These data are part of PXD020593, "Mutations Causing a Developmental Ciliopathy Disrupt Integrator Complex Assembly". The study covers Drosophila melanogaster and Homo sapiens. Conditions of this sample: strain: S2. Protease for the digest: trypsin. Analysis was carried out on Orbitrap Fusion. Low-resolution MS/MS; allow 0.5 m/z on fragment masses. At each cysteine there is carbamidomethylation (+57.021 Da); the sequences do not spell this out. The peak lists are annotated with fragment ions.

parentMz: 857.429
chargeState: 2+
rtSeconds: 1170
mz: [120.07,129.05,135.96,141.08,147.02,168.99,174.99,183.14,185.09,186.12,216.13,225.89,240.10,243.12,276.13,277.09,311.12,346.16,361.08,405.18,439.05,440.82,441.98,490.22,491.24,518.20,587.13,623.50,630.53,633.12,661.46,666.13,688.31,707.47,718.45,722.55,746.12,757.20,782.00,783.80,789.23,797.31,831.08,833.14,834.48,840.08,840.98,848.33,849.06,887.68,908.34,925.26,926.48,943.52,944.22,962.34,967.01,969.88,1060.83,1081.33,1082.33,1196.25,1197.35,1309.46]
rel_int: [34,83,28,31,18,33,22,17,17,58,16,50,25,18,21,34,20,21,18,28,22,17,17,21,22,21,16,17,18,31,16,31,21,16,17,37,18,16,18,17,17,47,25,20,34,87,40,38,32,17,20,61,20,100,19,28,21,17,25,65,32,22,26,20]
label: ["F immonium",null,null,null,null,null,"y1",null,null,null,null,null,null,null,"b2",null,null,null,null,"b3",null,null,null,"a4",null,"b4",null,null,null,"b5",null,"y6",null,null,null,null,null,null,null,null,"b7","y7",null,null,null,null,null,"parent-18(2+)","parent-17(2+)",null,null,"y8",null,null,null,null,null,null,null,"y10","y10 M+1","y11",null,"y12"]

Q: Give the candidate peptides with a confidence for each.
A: KFEIDGVQMTTTTSR [near certain]